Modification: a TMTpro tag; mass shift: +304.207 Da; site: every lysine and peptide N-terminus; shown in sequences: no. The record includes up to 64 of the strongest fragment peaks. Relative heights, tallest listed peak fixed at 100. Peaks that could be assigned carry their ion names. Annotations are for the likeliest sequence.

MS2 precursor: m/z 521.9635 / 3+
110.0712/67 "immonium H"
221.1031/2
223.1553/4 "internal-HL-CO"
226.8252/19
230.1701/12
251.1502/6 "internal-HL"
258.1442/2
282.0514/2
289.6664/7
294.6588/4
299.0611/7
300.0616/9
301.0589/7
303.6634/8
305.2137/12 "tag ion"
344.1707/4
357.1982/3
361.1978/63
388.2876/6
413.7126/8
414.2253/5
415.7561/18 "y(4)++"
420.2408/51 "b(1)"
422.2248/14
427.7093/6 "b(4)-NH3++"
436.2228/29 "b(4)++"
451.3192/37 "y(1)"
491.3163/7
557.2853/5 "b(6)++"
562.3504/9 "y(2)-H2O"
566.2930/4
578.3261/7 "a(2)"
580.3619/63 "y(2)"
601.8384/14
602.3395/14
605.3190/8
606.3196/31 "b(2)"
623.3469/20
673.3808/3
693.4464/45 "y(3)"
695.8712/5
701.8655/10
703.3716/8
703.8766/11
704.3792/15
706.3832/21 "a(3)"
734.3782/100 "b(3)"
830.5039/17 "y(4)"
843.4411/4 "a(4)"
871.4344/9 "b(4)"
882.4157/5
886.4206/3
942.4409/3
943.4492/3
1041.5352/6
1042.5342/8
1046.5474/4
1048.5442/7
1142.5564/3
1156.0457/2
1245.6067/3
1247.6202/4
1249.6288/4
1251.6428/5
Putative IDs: {"DWQHLEK": "99%"}
Error: -1.0 ppm | Share of listed intensity explained: 60% | Backbone bonds with an ion: 6 of 6 | From protein: Uracil phosphoribosyltransferase (upp, Q6MMU2) | Protein positions: 48-54 | Protein's organism: Bdellovibrio bacteriovorus | Observed mass: 1562.869 Da | Order not fixed by the main ion series: none

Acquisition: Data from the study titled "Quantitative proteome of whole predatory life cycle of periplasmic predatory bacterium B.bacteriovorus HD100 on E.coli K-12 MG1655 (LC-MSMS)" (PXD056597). The sample was sourced from Bdellovibrio bacteriovorus HD100. Experimental condition: strain: HD100 and K-12 MG1655; material: cell pellet; genotype: wild type; medium: Ca/HEPES buffer. Digested with trypsin. The mass spectrometer used for acquisition was Orbitrap Fusion Lumos.